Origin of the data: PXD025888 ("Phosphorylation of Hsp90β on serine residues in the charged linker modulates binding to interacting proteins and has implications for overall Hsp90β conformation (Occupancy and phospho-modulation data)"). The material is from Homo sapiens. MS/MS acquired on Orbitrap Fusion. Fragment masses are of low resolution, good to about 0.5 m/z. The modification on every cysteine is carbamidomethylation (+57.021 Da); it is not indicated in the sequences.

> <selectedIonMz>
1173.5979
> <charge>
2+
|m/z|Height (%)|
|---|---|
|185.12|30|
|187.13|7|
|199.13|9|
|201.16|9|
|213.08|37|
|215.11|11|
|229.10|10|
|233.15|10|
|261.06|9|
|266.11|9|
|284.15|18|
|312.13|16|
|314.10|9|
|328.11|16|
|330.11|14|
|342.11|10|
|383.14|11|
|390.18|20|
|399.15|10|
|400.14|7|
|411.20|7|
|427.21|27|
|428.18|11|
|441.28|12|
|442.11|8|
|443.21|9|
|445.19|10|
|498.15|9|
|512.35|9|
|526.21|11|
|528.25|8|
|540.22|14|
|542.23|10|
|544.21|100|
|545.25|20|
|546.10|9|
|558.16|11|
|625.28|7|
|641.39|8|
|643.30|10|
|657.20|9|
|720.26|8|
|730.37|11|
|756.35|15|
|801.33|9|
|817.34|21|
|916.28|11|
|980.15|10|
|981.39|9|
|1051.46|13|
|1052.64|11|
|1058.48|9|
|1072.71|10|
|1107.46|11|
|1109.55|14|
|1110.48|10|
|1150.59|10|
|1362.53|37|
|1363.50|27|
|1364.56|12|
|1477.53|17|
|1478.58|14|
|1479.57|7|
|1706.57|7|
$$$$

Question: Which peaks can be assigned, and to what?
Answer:
y4	544.21
b2	213.08
y12	1362.53
a2	185.12
y12 13C	1363.50
b4	427.21
y7	817.34
y4 13C	545.25
a3 or y2	284.15
y13	1477.53
b3	312.13
b7	756.35
b5	540.22
y13 13C	1478.58
y9	1051.46
y6	730.37
y9 13C	1052.64
y4-H2O	526.21
y10	1150.59
a4	399.15
y5	643.30
y19-H2O²⁺	1058.48
a5	512.35
y2-H2O	266.11
b6	641.39
y5-H2O	625.28

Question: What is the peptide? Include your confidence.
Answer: LVVDLTDIDPDVAYSSVPYEK(+8.01) 0.99

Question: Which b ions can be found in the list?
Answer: b2, b3, b4, b5, b6 and b7.

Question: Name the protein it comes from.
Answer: Leukotriene A-4 hydrolase (LTA4H, P09960), residues 366 to 386.

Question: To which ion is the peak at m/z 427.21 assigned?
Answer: That's b4 at m/z 427.21, in other words the first 4 residues (LVVD), charge 1+.

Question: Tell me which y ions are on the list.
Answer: y4, y5, y6, y7, y9, y10, y12 and y13.